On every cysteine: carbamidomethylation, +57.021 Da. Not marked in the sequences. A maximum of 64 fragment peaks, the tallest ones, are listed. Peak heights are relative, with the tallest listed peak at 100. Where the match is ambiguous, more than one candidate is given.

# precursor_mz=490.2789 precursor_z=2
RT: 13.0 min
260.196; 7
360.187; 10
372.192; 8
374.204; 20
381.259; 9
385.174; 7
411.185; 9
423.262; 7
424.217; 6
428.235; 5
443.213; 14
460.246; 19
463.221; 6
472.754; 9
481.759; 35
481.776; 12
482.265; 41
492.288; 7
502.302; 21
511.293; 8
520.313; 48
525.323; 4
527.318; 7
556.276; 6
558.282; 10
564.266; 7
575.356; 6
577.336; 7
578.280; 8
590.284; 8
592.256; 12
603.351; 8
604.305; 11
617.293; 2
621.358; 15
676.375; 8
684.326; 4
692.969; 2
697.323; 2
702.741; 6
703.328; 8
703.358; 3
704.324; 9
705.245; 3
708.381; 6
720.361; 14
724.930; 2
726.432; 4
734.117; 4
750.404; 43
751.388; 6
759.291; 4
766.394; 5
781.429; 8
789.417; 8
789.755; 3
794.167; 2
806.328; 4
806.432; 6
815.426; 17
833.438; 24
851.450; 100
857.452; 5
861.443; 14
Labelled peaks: {"260.196": "y2", "423.262": "y3", "443.213": "b4-NH3", "460.246": "b4", "481.759": "parent-NH3++", "482.265": "parent-NH3++ iso1", "502.302": "y4-H2O", "520.313": "y4", "603.351": "y5-H2O", "621.358": "y5", "703.328": "b6-NH3", "720.361": "b6", "750.404": "y6", "815.426": "b7-H2O", "833.438": "b7", "851.450": "y7"}
Suggested sequence: KTETPYIK (very strong, 99%)
Monoisotopic mass: 978.5386 Da | Precursor mass error: +4.7 ppm | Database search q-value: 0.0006 | Order taken from the database: none

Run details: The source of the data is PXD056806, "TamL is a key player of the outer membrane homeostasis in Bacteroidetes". The sample derives from Flavobacterium johnsoniae. Sample conditions: medium: CYE medium. Digestion: trypsin. Instrument | timsTOF Pro.